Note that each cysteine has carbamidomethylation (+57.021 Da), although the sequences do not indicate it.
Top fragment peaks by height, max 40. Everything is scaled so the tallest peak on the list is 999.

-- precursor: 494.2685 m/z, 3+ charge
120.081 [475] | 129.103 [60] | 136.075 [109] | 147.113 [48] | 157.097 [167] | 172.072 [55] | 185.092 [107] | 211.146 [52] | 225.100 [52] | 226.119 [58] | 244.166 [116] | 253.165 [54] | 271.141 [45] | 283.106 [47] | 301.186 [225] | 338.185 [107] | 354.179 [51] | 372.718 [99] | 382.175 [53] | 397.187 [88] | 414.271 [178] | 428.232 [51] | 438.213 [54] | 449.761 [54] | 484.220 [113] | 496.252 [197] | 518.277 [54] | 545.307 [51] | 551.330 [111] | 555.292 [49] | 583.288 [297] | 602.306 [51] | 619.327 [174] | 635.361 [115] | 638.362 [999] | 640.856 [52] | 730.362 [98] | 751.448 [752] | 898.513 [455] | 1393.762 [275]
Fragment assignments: {"638.36": "y6", "751.45": "y7", "120.08": "immonium F", "898.51": "y8", "583.29": "b6", "1393.76": "y13", "301.19": "y3", "496.25": "int(PQGNV)", "414.27": "y4", "619.33": "b12²⁺", "157.10": "a2", "244.17": "y2", "484.22": "b5", "551.33": "y5", "338.19": "int(ISH)", "185.09": "b2", "730.36": "b7", "129.10": "y1-H2O", "226.12": "int(PQ)", "172.07": "int(GN)", "449.76": "y8²⁺", "225.10": "int(SH)", "555.29": "a6", "147.11": "y1", "271.14": "int(GNV)"}
What it could be:
1) SPQGNVFISHIGPK 0.99
PTMs: none; Molecular formula: C67H105N19O19; Bonds covered: 11 of 13; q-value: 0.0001; Protein's organism: Trichoplusia ni; Measured neutral mass: 1479.784 Da; Stretches of unproven order: Q3-N5

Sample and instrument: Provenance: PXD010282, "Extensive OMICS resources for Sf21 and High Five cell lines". Species in the dataset: Spodoptera frugiperda and Trichoplusia ni. Sample details: strain: High Five; material: cells; extract: tryptic peptides, high pH reversed-phase prefractionated; method: MaxQuant Andromeda peak list, HCD FTMS. The proteins underwent trypsin digestion. Fragments with a clear isotope pattern were recalculated as singly charged ions.